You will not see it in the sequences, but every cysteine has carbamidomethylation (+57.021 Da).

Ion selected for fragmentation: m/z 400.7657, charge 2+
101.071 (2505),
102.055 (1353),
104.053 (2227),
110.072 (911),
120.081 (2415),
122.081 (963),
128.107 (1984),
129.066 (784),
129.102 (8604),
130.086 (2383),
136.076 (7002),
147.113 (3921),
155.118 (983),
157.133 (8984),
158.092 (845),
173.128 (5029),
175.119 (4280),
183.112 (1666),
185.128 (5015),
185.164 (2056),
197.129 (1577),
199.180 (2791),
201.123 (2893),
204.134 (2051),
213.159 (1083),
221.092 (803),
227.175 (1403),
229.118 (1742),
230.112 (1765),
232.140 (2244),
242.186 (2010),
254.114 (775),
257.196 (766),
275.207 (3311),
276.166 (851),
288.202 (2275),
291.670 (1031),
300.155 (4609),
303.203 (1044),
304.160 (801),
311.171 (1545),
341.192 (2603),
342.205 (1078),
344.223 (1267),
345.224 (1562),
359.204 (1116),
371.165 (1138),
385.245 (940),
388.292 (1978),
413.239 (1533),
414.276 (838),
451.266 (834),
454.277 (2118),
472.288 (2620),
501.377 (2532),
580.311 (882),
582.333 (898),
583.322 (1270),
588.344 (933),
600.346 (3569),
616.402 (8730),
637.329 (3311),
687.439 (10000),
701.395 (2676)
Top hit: LADLLKK - 99%
Mods: none | Monoisotopic mass: 799.5167 Da | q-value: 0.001 | Organism: Marchantia polymorpha | Order not shown by the fragments: none
Annotated peaks: y6 (687.44), a2 (157.13), y5 (616.40), y1-H2O (129.10), b2 (185.13), b3 (300.16), y1 (147.11), y2 (275.21), y4 (501.38), y1-NH3 (130.09), y3 (388.29), b4 (413.24), y6++ (344.22), a4 (385.25), y2-H2O (257.20)

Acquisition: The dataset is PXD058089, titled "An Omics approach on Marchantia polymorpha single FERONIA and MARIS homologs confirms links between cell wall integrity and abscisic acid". Taxon: Marchantia polymorpha. Recorded for this sample: run type: fraction series; material: thallus with rhizoids; pooled conditions: Tak-1, Tak-2, Mpfer-1, Mpmri-1; extract: strong cation exchange fractionation; fraction: SCX fraction 7. Enzyme: trypsin. The instrument was Q Exactive Plus, and the fragmentation method was HCD.